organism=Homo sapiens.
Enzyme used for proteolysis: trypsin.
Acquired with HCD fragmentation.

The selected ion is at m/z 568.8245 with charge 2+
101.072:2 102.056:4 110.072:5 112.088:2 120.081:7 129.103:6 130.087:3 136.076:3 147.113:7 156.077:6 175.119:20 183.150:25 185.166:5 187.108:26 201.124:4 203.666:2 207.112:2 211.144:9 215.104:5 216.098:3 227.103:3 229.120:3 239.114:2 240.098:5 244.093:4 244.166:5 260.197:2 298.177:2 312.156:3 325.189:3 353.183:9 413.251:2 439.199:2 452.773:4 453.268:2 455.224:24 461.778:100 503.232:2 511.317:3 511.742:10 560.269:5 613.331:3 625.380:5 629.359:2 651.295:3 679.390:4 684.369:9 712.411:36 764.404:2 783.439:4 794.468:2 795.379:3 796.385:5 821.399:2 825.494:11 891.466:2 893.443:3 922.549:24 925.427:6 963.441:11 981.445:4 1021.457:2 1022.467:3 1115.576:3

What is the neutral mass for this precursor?
The m/z less the proton mass (1.00728), all multiplied by 2, is 1135.634 Da.

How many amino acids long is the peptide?
Its length is 11 residues.

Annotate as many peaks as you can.
112.088 [imm. R-NH3], 129.103 [y1-H2O], 130.087 [y1-NH3], 147.113 [y1], 183.150 [PI-CO internal], 187.108 [a2], 201.124 [IS internal], 211.144 [PI internal], 215.104 [b2], 244.166 [y2], 298.177 [y3-NH3], 312.156 [b3], 413.251 [y8^2], 452.773 [y9-H2O^2], 453.268 [y9-NH3^2], 461.778 [y9^2], 511.317 [y10^2], 625.380 [y6], 712.411 [y7], 825.494 [y8], 922.549 [y9]

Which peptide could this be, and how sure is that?
DVPISGRPAPK, 99%

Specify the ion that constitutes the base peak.
The signal at m/z 461.778 corresponds to y9^2, namely the last 9 residues (PISGRPAPK), charge 2+.

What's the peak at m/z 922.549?
m/z 922.549 represents y9, namely the last 9 residues (PISGRPAPK), charge 1+.

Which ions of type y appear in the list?
y1, y2, y6, y7, y8, y9 and y10.

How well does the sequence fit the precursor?
By calculation the m/z is 568.8248, which means an error of -0.4 ppm.